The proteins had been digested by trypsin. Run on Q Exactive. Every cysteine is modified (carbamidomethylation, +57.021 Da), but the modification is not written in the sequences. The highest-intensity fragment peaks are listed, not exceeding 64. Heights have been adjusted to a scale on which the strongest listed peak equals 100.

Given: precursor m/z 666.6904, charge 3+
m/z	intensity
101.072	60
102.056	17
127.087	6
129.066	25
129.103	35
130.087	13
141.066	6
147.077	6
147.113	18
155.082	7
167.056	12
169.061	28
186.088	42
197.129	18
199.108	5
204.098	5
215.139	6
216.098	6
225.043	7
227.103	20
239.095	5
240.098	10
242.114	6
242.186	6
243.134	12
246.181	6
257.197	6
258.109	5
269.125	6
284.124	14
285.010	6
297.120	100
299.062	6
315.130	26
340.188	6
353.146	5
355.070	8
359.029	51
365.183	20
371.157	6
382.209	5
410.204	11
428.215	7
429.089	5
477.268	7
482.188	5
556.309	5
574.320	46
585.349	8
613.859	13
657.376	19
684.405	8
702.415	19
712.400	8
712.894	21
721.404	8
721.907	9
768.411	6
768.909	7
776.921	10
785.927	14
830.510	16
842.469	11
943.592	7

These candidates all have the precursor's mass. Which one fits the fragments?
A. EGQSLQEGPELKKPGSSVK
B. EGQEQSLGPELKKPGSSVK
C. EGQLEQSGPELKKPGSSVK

Option C: EGQLEQSGPELKKPGSSVK. Matching b and y ions: 11 for A, 11 for B and 15 for C.

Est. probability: 99%
Interpreted peaks: 147.113 y(1) | 246.181 y(2) | 477.268 y(5) | 574.320 y(6) | 702.415 y(7) | 830.510 y(8) | 943.592 y(9) | 585.349 y(11) 2+ | 613.859 y(12) 2+ | 657.376 y(13) 2+ | 721.404 y(14) 2+ | 785.927 y(15) 2+ | 842.469 y(16) 2+ | 315.130 b(3) | 428.215 b(4) | 129.103 y(1)-H2O | 130.087 y(1)-NH3 | 556.309 y(6)-H2O | 684.405 y(7)-H2O | 712.400 y(14)-H2O 2+ | 712.894 y(14)-NH3 2+ | 776.921 y(15)-H2O 2+ | 169.061 b(2)-H2O | 297.120 b(3)-H2O | 410.204 b(4)-H2O | 102.056 a(1) | 127.087 int(GP-CO) | 155.082 int(GP) | 186.088 int(GQ) | 199.108 int(PE-CO) | 215.139 int(LE-CO) | 216.098 int(QS) | 227.103 int(PE) | 240.098 int(EQ-H2O) | 242.114 int(SGP) | 242.186 int(LK) | 243.134 int(LE) | 257.197 int(KK) | 258.109 int(EQ) | 284.124 int(GPE) | 340.188 int(PEL) | 371.157 int(SGPE) | 101.072 imm. Q | 721.907 y(14) 2+ M+1